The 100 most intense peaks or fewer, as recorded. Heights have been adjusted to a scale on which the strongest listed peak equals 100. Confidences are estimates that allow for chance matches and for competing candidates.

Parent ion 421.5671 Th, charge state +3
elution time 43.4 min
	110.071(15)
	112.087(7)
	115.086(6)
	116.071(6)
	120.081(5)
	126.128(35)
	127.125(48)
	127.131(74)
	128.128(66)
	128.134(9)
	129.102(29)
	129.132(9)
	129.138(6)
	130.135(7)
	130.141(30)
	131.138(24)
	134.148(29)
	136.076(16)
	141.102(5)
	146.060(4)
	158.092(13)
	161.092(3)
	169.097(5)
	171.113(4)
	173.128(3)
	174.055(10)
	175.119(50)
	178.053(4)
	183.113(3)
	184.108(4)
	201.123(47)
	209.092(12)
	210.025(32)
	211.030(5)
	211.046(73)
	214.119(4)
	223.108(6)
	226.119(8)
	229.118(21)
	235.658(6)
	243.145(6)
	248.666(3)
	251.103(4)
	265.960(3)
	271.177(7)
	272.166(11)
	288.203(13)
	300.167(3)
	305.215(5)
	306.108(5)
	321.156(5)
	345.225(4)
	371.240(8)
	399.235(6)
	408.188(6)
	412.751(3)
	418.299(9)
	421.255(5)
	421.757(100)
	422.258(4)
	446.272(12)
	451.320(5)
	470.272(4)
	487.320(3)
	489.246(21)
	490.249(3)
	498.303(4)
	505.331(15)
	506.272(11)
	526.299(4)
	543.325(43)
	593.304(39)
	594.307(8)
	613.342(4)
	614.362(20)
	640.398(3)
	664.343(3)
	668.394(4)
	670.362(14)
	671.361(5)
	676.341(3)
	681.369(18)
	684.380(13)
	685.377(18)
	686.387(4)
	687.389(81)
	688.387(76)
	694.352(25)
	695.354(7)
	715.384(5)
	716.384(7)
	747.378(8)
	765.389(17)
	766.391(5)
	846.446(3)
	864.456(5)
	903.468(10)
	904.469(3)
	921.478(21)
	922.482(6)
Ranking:
1) VNKGVATSW(+31.99)LR [very likely]
PTMs: dioxidation on W9
Monoisotopic mass: 1261.6779 Da
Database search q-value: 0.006
Protein: NADPH--cytochrome P450 reductase (Por, P37040)
Residues: 485-495
Taxon: Mus musculus
Stretches of unproven order: V1-N2
Peak assignments: y1 +R at 175.12; y2 +L at 288.20; y3 +W(+31.99) at 506.27; y4 +S at 593.30; y5 +T at 694.35; y6 +A at 765.39; y7 +V at 864.46; y8 +G at 921.48; b2 +VN at 214.12; b4 +KG at 399.24; b5 +V at 498.30; y1-NH3 at 158.09; y2-NH3 at 271.18; y3-NH3 at 489.25; y5-H2O at 676.34; y6-H2O at 747.38; y7-H2O at 846.45; y8-H2O at 903.47; a4 at 371.24; internal NKG at 300.17; imm R-NH3 at 112.09; y3-NH3 isotope at 490.25; y4 isotope at 594.31; y5 isotope at 695.35; y6 isotope at 766.39; y8-H2O isotope at 904.47; y8 isotope at 922.48

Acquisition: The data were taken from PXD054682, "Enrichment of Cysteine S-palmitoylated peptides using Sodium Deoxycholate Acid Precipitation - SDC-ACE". Organisms in this study: Acyrthosiphon pisum and Mus musculus. Experimental condition: material: tissue membrane protein fraction (pooled TMT mix of six tissues); tmt channels: kidney, heart, brain, liver, brown adipose tissue, white adipose tissue (2 replicates each), tissue mixture; extract: SDC-ACE enriched de-palmitoylated peptides; method: TMTpro labelling, high pH RP fractionation, Orbitrap Exploris 480, HCD; fraction: high pH fraction 02. Proteolysis: trypsin. The peptide ions were fragmented by HCD.